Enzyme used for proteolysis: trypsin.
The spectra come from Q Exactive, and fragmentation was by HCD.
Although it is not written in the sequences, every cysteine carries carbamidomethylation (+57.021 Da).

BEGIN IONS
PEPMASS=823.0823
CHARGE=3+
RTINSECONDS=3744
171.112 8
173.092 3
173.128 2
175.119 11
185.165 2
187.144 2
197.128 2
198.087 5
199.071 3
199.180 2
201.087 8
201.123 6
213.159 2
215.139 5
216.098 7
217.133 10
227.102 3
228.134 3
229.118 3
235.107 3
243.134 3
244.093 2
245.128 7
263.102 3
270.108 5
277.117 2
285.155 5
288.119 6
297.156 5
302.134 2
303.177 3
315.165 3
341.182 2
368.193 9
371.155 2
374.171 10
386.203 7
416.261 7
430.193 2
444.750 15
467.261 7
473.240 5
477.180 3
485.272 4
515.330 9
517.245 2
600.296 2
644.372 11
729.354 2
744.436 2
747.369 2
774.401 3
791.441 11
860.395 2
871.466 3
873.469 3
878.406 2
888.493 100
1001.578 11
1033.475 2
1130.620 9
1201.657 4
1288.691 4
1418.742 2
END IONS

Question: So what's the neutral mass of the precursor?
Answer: (m/z − 1.00728) × 3 = 2466.225 Da.

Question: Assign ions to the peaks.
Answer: 888.493 is y7, 444.750 is y7²⁺, 644.372 is y5, 1001.578 is y8, 791.441 is y6, 175.119 is y1, 217.133 is internal PF-CO, 374.171 is internal PFE, 515.330 is y4, 368.193 is b4-H2O, 1130.620 is y9, 201.087 is internal AE, 171.112 is b2, 467.261 is b5-H2O, 416.261 is y3, 386.203 is b4, 216.098 is internal NT, 245.128 is internal PF, 288.119 is internal AES, 201.123 is internal TV, 473.240 is internal PFEV, 285.155 is b3, 270.108 is internal AES-H2O, 198.087 is internal NT-H2O, 297.156 is internal VNT-H2O, 215.139 is internal EI-CO, 1288.691 is y11, 1201.657 is y10, 485.272 is b5, 229.118 is internal EV, 871.466 is y7-NH3, 173.092 is internal TA, 235.107 is internal DF-CO, 315.165 is internal VNT, 243.134 is internal EI, 263.102 is internal DF, 303.177 is y2, 173.128 is internal TV-CO, 277.117 is internal FE, 185.165 is internal VL-CO, 600.296 is b6, 747.369 is b7, 302.134 is internal TAE, 860.395 is b8-H2O, 878.406 is b8, 729.354 is b7-H2O, 213.159 is internal VL, 430.193 is internal NTVD

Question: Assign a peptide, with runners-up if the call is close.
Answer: AVNTVDFMTAESAEIPFEVLQR (99%)

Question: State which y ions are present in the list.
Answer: y1, y2, y3, y4, y5, y6, y7, y8, y9, y10 and y11.